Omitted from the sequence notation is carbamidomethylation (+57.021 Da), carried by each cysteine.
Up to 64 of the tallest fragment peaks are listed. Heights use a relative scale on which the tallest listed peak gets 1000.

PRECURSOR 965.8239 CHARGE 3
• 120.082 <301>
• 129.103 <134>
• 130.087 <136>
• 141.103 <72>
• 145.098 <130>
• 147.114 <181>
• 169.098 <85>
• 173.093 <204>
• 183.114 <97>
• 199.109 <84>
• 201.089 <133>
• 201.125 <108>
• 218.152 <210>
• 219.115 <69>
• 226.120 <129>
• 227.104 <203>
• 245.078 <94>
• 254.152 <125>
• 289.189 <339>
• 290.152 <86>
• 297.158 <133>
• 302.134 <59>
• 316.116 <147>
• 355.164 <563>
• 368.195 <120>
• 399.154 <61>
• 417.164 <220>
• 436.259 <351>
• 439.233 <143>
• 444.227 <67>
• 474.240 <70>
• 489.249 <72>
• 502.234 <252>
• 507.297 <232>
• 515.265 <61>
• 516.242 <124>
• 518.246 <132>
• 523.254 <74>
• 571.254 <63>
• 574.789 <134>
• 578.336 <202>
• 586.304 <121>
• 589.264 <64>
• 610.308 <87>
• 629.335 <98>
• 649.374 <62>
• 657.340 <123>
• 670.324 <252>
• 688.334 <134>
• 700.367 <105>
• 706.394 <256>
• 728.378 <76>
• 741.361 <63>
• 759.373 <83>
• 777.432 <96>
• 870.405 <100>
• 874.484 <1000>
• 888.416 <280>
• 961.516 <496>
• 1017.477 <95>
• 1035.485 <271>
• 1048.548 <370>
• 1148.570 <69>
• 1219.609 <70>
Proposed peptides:
#1 PEQFSVAEFLAVTAEDLSSPAGAAAFAAK (99%)
Intensity explained: 86%; Bond coverage: 22 of 28; From protein: Arf-GAP with SH3 domain, ANK repeat and PH domain-containing protein 3 (ASAP3, Q8TDY4); Location: 2-30; Organism: Homo sapiens; Order not fixed by the main ion series: P1-E2, V12-L17
Fragment ions: 120.082 = imm F, 129.103 = y1-H2O, 130.087 = y1-NH3, 141.103 = internal PA-CO, 145.098 = y3^2+, 147.114 = y1, 169.098 = internal PA, 173.093 = internal TA, 199.109 = a2, 201.089 = internal AE, 201.125 = y2-NH3, 218.152 = y2, 219.115 = internal AF, 226.120 = internal PAG, 227.104 = b2, 245.078 = internal ED, 254.152 = y5^2+, 289.189 = y3, 290.152 = internal AAF, 297.158 = internal PAGA, 302.134 = internal TAE, 316.116 = internal AED, 355.164 = b3, 368.195 = internal PAGAA, 417.164 = internal TAED, 436.259 = y4, 439.233 = internal PAGAAA, 474.240 = a4, 502.234 = b4, 507.297 = y5, 571.254 = b5-H2O, 578.336 = y6, 589.264 = b5, 649.374 = y7, 670.324 = b6-H2O, 688.334 = b6, 706.394 = y8, 741.361 = b7-H2O, 759.373 = b7, 777.432 = y9, 870.405 = b8-H2O, 874.484 = y10, 888.416 = b8, 961.516 = y11, 1017.477 = b9-H2O, 1035.485 = b9, 1048.548 = y12, 1148.570 = b10, 1219.609 = b11

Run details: The specimen is from Homo sapiens. The enzyme used for digestion was trypsin. Method used for fragmentation: HCD.